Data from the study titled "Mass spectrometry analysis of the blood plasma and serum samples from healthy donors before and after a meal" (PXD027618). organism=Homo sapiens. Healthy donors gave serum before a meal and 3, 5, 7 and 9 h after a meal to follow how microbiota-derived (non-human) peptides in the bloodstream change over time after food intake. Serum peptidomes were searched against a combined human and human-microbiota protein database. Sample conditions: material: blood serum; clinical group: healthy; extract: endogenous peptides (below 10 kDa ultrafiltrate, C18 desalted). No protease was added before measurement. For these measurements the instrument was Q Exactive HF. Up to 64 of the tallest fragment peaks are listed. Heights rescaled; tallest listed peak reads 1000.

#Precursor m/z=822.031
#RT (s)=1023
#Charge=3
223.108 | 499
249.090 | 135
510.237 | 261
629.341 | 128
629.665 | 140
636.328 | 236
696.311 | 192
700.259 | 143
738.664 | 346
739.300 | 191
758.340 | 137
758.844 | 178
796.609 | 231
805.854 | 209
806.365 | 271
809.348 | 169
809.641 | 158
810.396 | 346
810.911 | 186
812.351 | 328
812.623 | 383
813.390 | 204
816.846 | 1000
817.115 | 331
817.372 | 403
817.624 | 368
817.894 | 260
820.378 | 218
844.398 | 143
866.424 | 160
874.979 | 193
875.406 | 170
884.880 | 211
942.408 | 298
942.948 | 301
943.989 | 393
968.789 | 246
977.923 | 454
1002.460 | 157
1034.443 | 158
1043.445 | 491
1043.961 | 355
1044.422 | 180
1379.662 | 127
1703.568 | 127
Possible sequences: {"SYKMADEAGSEADHEGTHSTKRG": 0.60}
Neutral mass: 2463.071 Da
Identified fragments: 820.378 [y16^2+]; 942.408 [y18^2+]; 977.923 [y19^2+]; 1043.445 [y20^2+]; 738.664 [y21^3+]; 510.237 [b4]; 1034.443 [y20-H2O^2+]; 1044.422 [b20-NH3^2+]; 223.108 [a2]